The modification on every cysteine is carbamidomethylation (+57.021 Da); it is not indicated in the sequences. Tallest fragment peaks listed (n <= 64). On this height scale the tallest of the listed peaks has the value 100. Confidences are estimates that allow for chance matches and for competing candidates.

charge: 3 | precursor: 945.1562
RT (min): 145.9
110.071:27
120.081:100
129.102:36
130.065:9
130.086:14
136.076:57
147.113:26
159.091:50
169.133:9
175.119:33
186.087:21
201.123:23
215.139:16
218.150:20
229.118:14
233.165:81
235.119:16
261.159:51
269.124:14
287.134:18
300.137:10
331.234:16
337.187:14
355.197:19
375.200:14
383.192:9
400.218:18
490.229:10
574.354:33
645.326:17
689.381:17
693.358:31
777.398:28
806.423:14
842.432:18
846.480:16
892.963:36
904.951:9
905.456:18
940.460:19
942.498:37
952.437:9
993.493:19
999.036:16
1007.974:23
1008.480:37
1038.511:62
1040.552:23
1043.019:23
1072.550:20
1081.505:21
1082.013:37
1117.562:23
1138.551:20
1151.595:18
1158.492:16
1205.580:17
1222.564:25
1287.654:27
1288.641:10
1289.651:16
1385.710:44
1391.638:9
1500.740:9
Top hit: FLNDSLM(ox)LVTALNPHIGYEN(deam)AATIAK
Certainty: secure
Elemental formula: C127H201N31O40S
Share of listed intensity explained: 57%
Annotated peaks: 110.07 imm(H), 120.08 imm(F), 129.10 y1-H2O, 130.09 y1-NH3, 136.08 imm(Y), 147.11 y1, 201.12 y2-NH3, 215.14 internal TI, 218.15 y2, 233.17 a2, 235.12 internal PH, 261.16 b2, 331.23 y3, 375.20 b3, 400.22 internal TALN, 490.23 b4, 574.35 y6, 689.38 y7, 693.36 y13^2+, 842.43 y16^2+, 892.96 y17^2+, 942.50 y18^2+, 999.04 y19^2+, 1038.51 y10, 1040.55 y20-CH4SO^2+, 1072.55 y20^2+, 1151.60 y11, 1288.64 y12, 1385.71 y13

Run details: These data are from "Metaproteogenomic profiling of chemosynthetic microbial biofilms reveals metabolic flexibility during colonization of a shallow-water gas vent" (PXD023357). Metaproteogenomic study of filamentous chemosynthetic microbial biofilms at a shallow-water CO2/H2S gas vent, comparing a young biofilm (grown 4 days on glass slides) with an established filament community on rocks. One sample of each stage was analysed by label-free metaproteomics, with metagenomes used for protein identification. Sample details: organism: microbial mat metagenome (Epsilon- and Gammaproteobacteria); material: filamentous microbial biofilm; setting: shallow-water marine gas vent, about 3 m depth; extract: total protein, Laemmli buffer and urea, in-gel trypsin digest; method: label-free nanoLC-MS/MS, C18, Q Exactive HF, data-dependent acquisition. Proteolytic enzyme: trypsin.